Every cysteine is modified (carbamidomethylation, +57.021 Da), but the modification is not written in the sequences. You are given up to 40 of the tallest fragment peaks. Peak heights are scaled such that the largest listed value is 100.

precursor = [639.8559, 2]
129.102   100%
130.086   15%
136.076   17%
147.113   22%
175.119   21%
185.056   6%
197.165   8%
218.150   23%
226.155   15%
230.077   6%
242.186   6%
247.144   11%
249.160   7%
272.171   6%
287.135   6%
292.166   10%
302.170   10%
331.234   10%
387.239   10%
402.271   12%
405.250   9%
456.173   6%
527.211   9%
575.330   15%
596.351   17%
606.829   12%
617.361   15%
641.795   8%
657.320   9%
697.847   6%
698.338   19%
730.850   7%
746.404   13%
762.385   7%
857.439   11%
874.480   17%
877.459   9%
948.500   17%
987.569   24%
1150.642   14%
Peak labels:
129.102  y1-H2O
130.086  y1-NH3
136.076  Imm-Y
147.113  y1
218.150  y2
287.135  internal-SQA
292.166  b2
331.234  y3
387.239  b3-H2O
402.271  y4
405.250  b3
617.361  y6
746.404  y7
857.439  y8-NH3
Likeliest peptide: KYIQESQALAK, 0.99
PTMs: none
Error: -0.6 ppm
Source protein: Alpha-fetoprotein (AFP, P02771)

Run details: Source organism: Homo sapiens. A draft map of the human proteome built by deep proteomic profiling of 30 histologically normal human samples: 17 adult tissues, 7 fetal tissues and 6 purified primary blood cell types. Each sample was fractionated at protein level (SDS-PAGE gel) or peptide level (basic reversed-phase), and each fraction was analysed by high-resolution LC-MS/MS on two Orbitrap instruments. Recorded for this sample: clinical group: histologically normal; time: fetal; material: gut; extract: basic reversed-phase peptide fractionation; method: basic reversed-phase fractionation, LTQ Orbitrap Elite; fraction: 18. Fragmented by HCD.